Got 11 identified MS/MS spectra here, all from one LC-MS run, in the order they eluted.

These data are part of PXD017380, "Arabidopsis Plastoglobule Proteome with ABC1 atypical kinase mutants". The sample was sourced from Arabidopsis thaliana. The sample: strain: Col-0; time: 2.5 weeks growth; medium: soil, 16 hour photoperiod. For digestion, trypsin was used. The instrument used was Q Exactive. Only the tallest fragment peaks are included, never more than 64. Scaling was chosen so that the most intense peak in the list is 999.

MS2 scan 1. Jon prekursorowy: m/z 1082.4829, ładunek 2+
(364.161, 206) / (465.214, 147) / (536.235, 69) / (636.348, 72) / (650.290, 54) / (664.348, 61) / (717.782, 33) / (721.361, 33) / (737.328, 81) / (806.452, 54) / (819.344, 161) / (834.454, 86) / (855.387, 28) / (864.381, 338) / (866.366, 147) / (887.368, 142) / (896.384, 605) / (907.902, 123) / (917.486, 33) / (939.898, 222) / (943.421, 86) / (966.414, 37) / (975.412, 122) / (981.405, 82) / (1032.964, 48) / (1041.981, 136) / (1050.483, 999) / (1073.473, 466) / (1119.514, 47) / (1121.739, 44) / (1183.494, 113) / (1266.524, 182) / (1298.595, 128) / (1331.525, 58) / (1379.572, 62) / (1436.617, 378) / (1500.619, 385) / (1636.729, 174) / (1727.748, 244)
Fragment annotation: 364.161 [y3]; 465.214 [y4]; 650.290 [y6]; 737.328 [y7]; 866.366 [y8]; 981.405 [y9]; 1183.494 [y11]; 1500.619 [y14]; 819.344 [y15++]; 896.384 [y17++]; 939.898 [y18++]; 975.412 [y19++]; 664.348 [b7]; 721.361 [b8]; 834.454 [b9]; 1298.595 [b13]; 1436.617 [y14-CH4SO]; 1727.748 [y17-CH4SO]; 864.381 [y17-CH4SO++]; 887.368 [y17-H2O++]; 907.902 [y18-CH4SO++]; 943.421 [y19-CH4SO++]; 966.414 [y19-H2O++]; 917.486 [b10-CH4SO]; 636.348 [a7]; 806.452 [a9]; 1050.483 [precursor-CH4SO++]; 1073.473 [precursor-H2O++]
Sequence: TIASPGHGIM[Oxidation]AMDESNATC[Carbamidomethyl]GK
Conf.: 95%
Not ruled out: -
Calculated monoisotopic mass: 2162.9395 Da
Explained intensity: 86%
Cleavages seen: 14 of 20
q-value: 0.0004
Precursor neutral mass: 2162.951 Da

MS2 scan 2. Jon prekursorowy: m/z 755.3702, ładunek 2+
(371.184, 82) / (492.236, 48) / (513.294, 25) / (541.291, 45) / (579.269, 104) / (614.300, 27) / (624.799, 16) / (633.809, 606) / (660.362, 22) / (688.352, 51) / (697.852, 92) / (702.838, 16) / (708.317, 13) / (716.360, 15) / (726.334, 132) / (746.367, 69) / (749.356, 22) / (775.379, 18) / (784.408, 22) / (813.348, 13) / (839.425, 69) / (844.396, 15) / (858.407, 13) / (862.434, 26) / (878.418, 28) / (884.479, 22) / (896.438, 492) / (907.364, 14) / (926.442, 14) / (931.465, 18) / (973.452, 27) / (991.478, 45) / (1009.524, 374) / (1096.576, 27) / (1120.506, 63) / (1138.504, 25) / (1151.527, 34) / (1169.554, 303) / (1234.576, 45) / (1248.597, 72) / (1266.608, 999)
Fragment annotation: 492.236 [y4]; 579.269 [y5]; 726.334 [y6]; 839.425 [y7]; 896.438 [y8]; 1009.524 [y9]; 1169.554 [y10]; 1266.608 [y11]; 633.809 [y11++]; 697.852 [y12++]; 614.300 [b5]; 784.408 [b7]; 931.465 [b8]; 1234.576 [b11]; 708.317 [y6-H2O]; 878.418 [y8-H2O]; 1151.527 [y10-H2O]; 1248.597 [y11-H2O]; 624.799 [y11-H2O++]; 746.367 [precursor-H2O++]; 688.352 [int(PC[Carbamidomethyl]IGLF)]
Sequence: DKPC[Carbamidomethyl]IGLFSSEEK
Conf.: 99%
Not ruled out: -
Calculated monoisotopic mass: 1508.7181 Da
Explained intensity: 87%
Cleavages seen: 10 of 12
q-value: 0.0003
Precursor neutral mass: 1508.726 Da

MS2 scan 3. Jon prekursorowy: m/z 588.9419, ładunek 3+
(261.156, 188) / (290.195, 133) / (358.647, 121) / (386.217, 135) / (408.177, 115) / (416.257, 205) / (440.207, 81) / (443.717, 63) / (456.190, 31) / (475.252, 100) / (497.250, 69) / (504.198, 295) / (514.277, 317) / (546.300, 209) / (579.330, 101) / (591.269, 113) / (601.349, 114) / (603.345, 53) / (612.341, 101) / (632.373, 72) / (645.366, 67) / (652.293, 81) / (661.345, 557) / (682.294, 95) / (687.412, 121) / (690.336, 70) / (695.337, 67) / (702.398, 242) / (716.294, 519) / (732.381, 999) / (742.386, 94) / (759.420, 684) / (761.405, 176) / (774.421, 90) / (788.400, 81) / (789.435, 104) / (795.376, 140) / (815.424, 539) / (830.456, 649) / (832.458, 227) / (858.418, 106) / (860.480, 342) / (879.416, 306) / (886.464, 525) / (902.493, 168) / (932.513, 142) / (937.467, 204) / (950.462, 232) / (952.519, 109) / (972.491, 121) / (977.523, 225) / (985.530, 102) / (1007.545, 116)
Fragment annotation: 386.217 [y3]; 514.277 [y4]; 661.345 [y5]; 732.381 [y6]; 879.416 [y7]; 440.207 [y7++]; 950.462 [y8]; 716.294 [b6]; 497.250 [y4-NH3]; 815.424 [y7-CH4SO]; 985.530 [y9-CH4SO]; 652.293 [b6-CH4SO]
Sequence: IM[Oxidation]ENPDVAM[Oxidation]AFQNPR
Conf.: 99%
Not ruled out: -
Calculated monoisotopic mass: 1763.7971 Da
Explained intensity: 36%
Cleavages seen: 7 of 14
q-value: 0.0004
Precursor neutral mass: 1763.804 Da
Likely interfering peptide: SLFAGGVAGGVSR [z=2] - 546.300 [y6]; 645.366 [y7]; 830.456 [y10]; 977.523 [y11]

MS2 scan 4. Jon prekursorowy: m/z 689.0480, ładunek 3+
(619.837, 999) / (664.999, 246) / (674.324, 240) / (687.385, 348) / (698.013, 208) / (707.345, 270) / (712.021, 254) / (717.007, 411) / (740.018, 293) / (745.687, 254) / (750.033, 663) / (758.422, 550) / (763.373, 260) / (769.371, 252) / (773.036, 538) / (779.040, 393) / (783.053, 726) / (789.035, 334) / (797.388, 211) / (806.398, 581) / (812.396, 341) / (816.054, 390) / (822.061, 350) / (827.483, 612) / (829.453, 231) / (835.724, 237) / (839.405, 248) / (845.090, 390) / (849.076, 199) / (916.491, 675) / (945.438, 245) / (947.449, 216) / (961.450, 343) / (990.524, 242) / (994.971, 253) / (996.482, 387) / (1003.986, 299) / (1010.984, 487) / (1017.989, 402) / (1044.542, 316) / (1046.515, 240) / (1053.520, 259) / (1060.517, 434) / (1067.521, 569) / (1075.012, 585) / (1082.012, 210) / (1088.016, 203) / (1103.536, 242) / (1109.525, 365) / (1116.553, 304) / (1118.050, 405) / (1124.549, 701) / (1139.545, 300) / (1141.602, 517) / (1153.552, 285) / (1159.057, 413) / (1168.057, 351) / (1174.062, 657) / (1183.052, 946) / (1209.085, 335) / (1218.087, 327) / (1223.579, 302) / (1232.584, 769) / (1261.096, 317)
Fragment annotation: 687.385 [y6]; 758.422 [y7]; 829.453 [y8]; 916.491 [y9]; 1044.542 [y10]; 1141.602 [y11]; 619.837 [y12++]; 827.483 [b8]
Sequence: GKGPIIFNPPQSAADVAQVR
Conf.: 90%
Not ruled out: -
Calculated monoisotopic mass: 2064.1116 Da
Explained intensity: 17%
Cleavages seen: 7 of 19
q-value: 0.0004
Precursor neutral mass: 2064.122 Da

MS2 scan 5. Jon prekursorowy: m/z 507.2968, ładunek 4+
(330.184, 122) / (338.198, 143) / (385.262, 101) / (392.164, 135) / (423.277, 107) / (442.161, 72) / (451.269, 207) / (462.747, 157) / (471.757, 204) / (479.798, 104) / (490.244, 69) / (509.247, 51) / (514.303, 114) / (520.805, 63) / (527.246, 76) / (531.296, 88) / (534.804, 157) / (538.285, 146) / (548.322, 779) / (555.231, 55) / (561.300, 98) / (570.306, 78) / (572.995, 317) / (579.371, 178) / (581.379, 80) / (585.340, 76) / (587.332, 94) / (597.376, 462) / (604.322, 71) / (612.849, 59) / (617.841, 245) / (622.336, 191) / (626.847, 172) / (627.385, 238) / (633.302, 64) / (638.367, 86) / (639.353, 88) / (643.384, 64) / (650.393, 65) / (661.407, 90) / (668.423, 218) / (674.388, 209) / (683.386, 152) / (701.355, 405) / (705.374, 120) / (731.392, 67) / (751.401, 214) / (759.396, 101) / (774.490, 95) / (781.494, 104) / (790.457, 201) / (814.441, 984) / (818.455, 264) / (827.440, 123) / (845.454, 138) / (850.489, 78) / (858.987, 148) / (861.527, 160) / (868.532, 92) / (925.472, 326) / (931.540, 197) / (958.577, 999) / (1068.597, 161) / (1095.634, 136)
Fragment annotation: 451.269 [y3]; 548.322 [y4]; 661.407 [y5]; 774.490 [y6]; 861.527 [y7]; 958.577 [y8]; 479.798 [y8++]; 1095.634 [y9]; 790.457 [y14++]; 858.987 [y15++]; 572.995 [y15+++]; 638.367 [y17+++]; 818.455 [b8]; 931.540 [b9]; 1068.597 [b10]; 534.804 [b10++]; 626.847 [b12++]; 683.386 [b13++]; 531.296 [y4-NH3]; 587.332 [b6-H2O]; 617.841 [b12-H2O++]; 674.388 [b13-H2O++]
Sequence: IPVHGTVNIHPSLLPLYR
Conf.: 99%
Not ruled out: -
Calculated monoisotopic mass: 2025.1524 Da
Explained intensity: 44%
Cleavages seen: 11 of 17
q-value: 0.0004
Precursor neutral mass: 2025.158 Da

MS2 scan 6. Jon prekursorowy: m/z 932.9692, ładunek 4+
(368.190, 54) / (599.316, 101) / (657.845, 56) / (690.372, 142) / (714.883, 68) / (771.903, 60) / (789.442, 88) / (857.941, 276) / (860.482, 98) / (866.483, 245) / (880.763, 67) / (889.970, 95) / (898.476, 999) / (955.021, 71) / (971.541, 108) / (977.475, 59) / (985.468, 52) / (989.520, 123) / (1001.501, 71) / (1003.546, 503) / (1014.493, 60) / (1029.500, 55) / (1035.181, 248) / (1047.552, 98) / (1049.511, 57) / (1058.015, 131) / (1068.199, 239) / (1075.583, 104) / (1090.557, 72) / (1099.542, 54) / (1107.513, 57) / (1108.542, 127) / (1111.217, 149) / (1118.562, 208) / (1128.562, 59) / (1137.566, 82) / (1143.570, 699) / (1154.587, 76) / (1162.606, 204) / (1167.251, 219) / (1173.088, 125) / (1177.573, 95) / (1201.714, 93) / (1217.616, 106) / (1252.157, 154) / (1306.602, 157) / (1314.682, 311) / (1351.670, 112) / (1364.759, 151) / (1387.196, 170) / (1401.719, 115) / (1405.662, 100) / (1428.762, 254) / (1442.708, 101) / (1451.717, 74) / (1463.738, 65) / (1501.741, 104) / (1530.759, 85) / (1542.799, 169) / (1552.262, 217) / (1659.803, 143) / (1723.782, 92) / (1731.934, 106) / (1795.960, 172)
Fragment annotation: 977.475 [y8]; 1090.557 [y9]; 1428.762 [y12]; 714.883 [y12++]; 1542.799 [y13]; 771.903 [y13++]; 1795.960 [y16]; 898.476 [y16++]; 599.316 [y16+++]; 955.021 [y17++]; 1003.546 [y18++]; 1075.583 [y20++]; 1162.606 [y22++]; 1306.602 [b12]; 1405.662 [b13]; 1723.782 [b17]; 1314.682 [y11-NH3]; 657.845 [y11-NH3++]; 1364.759 [y12-CH4SO]; 866.483 [y16-CH4SO++]; 889.970 [y16-NH3++]; 971.541 [y18-CH4SO++]
Sequence: AQFSSQDGDKLEVSSGSPLPGVNPLQLDDSM[Oxidation]RLPK
Conf.: 90%
Not ruled out: -
Calculated monoisotopic mass: 3727.8363 Da
Explained intensity: 43%
Cleavages seen: 10 of 34
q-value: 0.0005
Precursor neutral mass: 3727.848 Da

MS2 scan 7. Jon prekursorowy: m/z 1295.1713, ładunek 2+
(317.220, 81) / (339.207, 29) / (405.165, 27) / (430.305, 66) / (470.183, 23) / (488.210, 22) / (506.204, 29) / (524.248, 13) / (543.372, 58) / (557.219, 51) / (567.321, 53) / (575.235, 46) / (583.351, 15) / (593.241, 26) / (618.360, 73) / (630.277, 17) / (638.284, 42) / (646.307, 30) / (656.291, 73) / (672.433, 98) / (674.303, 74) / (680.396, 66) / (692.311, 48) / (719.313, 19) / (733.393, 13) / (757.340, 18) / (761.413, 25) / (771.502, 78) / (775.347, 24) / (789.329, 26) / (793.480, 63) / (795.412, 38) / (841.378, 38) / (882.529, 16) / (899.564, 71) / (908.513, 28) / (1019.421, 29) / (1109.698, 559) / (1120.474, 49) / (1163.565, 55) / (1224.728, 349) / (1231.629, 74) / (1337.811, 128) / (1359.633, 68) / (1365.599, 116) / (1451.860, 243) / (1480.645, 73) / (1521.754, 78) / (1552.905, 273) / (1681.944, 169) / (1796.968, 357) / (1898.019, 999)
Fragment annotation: 317.220 [y3]; 430.305 [y4]; 672.433 [y6]; 771.502 [y7]; 899.564 [y8]; 1109.698 [y10]; 1224.728 [y11]; 1337.811 [y12]; 1451.860 [y13]; 1552.905 [y14]; 1681.944 [y15]; 1796.968 [y16]; 1898.019 [y17]; 593.241 [b6]; 692.311 [b7]; 1365.599 [b13]; 1480.645 [b14]; 882.529 [y8-NH3]; 575.235 [b6-H2O]; 674.303 [b7-H2O]; 775.347 [b8-H2O]; 1019.421 [b10-H2O]; 1120.474 [b11-H2O]; 339.207 [int(PIQ)]; 405.165 [int(STTD)]; 680.396 [int(PIQVEL)]
Sequence: TSTTDSVTDETNLDPIQVELLLGK
Conf.: 99%
Not ruled out: -
Calculated monoisotopic mass: 2588.3069 Da
Explained intensity: 80%
Cleavages seen: 14 of 23
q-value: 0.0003
Precursor neutral mass: 2588.328 Da

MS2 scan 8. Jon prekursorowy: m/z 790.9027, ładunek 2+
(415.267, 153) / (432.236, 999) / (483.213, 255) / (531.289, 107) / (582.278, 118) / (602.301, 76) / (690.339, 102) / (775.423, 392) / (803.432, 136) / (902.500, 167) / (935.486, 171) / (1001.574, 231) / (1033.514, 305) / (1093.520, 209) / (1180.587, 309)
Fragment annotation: 432.236 [y4]; 531.289 [y5]; 775.423 [y7]; 1033.514 [y10]; 1180.587 [y11]; 582.278 [y11-NH3++]
Sequence: WTLFGSNPFVPMGK
Conf.: 90%
Not ruled out: -
Calculated monoisotopic mass: 1579.7857 Da
Explained intensity: 60%
Cleavages seen: 5 of 13
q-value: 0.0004
Precursor neutral mass: 1579.791 Da

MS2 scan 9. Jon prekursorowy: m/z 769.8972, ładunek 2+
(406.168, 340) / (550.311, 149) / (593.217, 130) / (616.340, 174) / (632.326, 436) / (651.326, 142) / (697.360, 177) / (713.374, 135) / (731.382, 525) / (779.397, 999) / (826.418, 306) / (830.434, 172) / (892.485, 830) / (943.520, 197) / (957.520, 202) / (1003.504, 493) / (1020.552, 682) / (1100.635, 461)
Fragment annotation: 632.326 [y6]; 779.397 [y7]; 892.485 [y8]; 1020.552 [y9]; 406.168 [b3]; 1003.504 [y9-NH3]
Sequence: EEFLQLFADLEGK
Conf.: 90%
Not ruled out: -
Calculated monoisotopic mass: 1537.7664 Da
Explained intensity: 58%
Cleavages seen: 5 of 12
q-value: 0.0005
Precursor neutral mass: 1537.780 Da

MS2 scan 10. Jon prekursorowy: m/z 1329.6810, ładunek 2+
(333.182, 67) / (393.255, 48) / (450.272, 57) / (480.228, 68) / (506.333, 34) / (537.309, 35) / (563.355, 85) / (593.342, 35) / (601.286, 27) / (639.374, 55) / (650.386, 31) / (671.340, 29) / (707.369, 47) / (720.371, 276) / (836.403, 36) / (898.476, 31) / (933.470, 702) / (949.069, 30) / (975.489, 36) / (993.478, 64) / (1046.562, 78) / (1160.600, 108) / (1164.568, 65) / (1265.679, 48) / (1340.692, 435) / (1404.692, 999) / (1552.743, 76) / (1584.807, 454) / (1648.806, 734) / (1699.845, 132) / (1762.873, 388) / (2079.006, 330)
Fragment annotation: 333.182 [y3]; 707.369 [y6]; 836.403 [y7]; 933.470 [y8]; 1046.562 [y9]; 1160.600 [y10]; 1404.692 [y12]; 1648.806 [y14]; 1762.873 [y15]; 1340.692 [y12-CH4SO]; 1584.807 [y14-CH4SO]; 450.272 [b5-H2O]; 563.355 [b6-H2O]; 650.386 [b7-H2O]; 639.374 [int(PLLSLD)]
Sequence: GSLPLLSLDNPFPM[Oxidation]NLPENLFGEK
Conf.: 90%
Not ruled out: -
Calculated monoisotopic mass: 2657.3411 Da
Explained intensity: 76%
Cleavages seen: 9 of 23
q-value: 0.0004
Protein: Protein TAB2 homolog, chloroplastic (ATAB2, Q9SFB3)
Taxon: Arabidopsis thaliana
Precursor neutral mass: 2657.347 Da

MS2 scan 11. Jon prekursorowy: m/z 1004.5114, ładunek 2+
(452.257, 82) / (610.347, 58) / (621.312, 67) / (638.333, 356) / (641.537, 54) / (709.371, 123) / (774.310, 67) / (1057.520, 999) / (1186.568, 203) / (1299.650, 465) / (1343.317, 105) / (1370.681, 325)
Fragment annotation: 1057.520 [y9]; 1186.568 [y10]; 1299.650 [y11]; 1370.681 [y12]; 452.257 [b4]; 638.333 [b5]; 709.371 [b6]; 621.312 [b5-NH3]
Sequence: [Gln->pyro-Glu]-QLLNWALEPAEDEVLER
Conf.: 90%
Not ruled out: -
Calculated monoisotopic mass: 2006.9949 Da
Explained intensity: 90%
Cleavages seen: 5 of 16
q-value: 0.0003
Precursor neutral mass: 2007.008 Da